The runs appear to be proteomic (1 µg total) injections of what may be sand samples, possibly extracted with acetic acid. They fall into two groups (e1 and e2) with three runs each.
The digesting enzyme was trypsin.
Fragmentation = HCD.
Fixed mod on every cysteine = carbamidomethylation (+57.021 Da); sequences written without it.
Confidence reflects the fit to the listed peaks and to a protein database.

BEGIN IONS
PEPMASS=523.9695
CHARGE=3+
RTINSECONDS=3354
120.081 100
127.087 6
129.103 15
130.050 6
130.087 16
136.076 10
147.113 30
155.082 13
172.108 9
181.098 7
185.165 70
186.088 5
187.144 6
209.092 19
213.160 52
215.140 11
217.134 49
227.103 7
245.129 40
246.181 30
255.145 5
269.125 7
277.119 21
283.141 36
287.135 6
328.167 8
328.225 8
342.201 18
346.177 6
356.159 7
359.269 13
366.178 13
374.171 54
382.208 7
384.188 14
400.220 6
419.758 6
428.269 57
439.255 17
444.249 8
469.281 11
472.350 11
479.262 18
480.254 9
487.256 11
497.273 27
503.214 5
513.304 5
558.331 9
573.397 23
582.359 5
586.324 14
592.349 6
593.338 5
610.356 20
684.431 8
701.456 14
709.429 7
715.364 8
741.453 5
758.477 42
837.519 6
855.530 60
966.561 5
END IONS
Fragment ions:
imm F	120.081
a2	185.165
y8	855.530
y8 2+	428.269
int EPF	374.171
b2	213.160
int PF-CO	217.134
y7	758.477
int PF	245.129
int PGQ	283.141
y1	147.113
y2	246.181
int PGQTL	497.273
y5	573.397
int FE	277.119
int PGQTLI	610.356
int EP-H2O	209.092
b3	342.201
b4	439.255
y1-NH3	130.087
y1-H2O	129.103
y6	701.456
int PGQT	384.188
b5	586.324
int PG	155.082
y3	359.269
y4	472.350
int TL	215.140
a5	558.331
b6	715.364
int TLI	328.225
y6-NH3	684.431
int EP	227.103
int EPF-H2O	356.159
int GQT-H2O	269.125
int GQT	287.135
y8-NH3 2+	419.758
int GQTL	400.220
int PG-CO	127.087
y8-H2O	837.519
int TL-CO	187.144
y9-H2O	966.561
y7-NH3	741.453
int EPFE	503.214
int GQ	186.088
Rank 1: LVEPFEPGQTLIVK
ID confidence: confident, 99%
PTMs: none
Monoisotopic mass: 1568.8814 Da
Share of listed intensity explained: 86%
Backbone bonds with an ion: 12 of 13
Residues the ladder does not order: L1-V2